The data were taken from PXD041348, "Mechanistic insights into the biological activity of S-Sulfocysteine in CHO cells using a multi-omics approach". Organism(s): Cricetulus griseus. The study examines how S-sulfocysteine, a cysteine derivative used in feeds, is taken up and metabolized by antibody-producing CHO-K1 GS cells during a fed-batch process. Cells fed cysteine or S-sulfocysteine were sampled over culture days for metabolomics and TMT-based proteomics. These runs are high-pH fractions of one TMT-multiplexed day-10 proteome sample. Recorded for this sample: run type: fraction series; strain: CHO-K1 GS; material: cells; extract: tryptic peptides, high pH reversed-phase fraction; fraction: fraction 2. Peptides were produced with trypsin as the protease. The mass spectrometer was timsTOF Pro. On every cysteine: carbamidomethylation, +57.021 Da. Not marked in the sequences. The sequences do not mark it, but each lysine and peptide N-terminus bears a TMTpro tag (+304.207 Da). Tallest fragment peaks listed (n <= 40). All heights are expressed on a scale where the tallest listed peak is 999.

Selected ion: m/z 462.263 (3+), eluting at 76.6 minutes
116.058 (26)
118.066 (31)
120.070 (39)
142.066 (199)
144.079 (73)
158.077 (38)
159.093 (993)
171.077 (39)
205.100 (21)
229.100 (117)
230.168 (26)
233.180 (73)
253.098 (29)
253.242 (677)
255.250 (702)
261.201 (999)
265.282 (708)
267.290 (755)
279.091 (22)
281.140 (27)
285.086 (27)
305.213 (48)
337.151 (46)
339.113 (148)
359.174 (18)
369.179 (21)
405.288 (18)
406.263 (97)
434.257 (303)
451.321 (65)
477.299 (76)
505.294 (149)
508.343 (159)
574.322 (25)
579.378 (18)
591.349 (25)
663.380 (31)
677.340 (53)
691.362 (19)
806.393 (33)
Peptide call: EAWDAGK - 99%
PTMs: only the fixed ones
Molecular formula: C50[13C]14H99N11[15N]4O18
Explained intensity: 29%
Cleavages seen: 6 of 6
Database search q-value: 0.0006
Protein match: Acetyl-CoA acetyltransferase, mitochondrial (Acat1, G3I0C8)
Protein positions: 221-227
Species: Cricetulus griseus
Identified fragments: imm(W) (159.093), whole tag (305.213), a1 (406.263), b1 (434.257), y1 (451.321), a2 (477.299), b2 (505.294), y2 (508.343), y3 (579.378), a3 (663.380), b3 (691.362), b4 (806.393)